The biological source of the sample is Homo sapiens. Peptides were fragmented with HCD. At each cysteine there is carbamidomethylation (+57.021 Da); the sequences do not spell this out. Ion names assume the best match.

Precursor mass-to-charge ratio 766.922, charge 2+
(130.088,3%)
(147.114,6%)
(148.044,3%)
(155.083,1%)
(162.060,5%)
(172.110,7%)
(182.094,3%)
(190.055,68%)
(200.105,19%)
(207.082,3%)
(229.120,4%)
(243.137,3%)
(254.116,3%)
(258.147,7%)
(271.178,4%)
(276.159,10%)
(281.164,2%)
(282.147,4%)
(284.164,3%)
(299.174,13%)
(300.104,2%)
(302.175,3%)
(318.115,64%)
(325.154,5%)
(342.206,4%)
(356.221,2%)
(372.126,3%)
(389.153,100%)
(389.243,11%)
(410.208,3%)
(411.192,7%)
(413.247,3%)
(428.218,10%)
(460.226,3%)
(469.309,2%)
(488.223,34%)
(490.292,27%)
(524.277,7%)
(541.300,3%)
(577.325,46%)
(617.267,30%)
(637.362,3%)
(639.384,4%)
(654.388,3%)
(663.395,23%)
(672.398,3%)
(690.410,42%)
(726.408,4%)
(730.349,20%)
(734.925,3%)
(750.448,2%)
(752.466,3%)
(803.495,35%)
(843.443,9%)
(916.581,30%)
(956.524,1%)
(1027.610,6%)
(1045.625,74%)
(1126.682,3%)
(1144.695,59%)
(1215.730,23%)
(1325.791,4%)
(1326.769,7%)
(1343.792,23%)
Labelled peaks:
147.114,y_1
276.159,y_2
389.243,y_3
490.292,y_4
577.325,y_5
690.410,y_6
803.495,y_7
916.581,y_8
1045.625,y_9
1144.695,y_10
1215.730,y_11
1343.792,y_12
672.398,y_12^2
190.055,b_1
318.115,b_2
389.153,b_3
488.223,b_4
617.267,b_5
730.349,b_6
843.443,b_7
956.524,b_8
130.088,y_1-NH3
258.147,y_2-H2O
1027.610,y_9-H2O
1126.682,y_10-H2O
1325.791,y_12-H2O
1326.769,y_12-NH3
663.395,y_12-H2O^2
254.116,b_2-CH4SO
300.104,b_2-H2O
325.154,b_3-CH4SO
372.126,b_3-NH3
162.060,a_1
460.226,a_4
734.925,p-CH4SO^2
172.110,internal-QA-CO
200.105,internal-QA
229.120,internal-VE
243.137,internal-EL
284.164,internal-LST-H2O
299.174,internal-QAV
302.175,internal-LST
342.206,internal-VEL
356.221,internal-ELL
413.247,internal-AVEL
428.218,internal-QAVE
469.309,internal-ELLL
First choice: (+42.01)-M(+15.99)QAVELLLSTLEK
Est. probability: 99%
Formula: C67H117N15O23S; Calculated mass: 1531.8167 Da; Bond coverage: 12 of 12; From protein: Interferon-induced helicase C domain-containing protein 1 (IFIH1, Q9BYX4); Neutral mass: 1531.829 Da; Order not shown by the fragments: none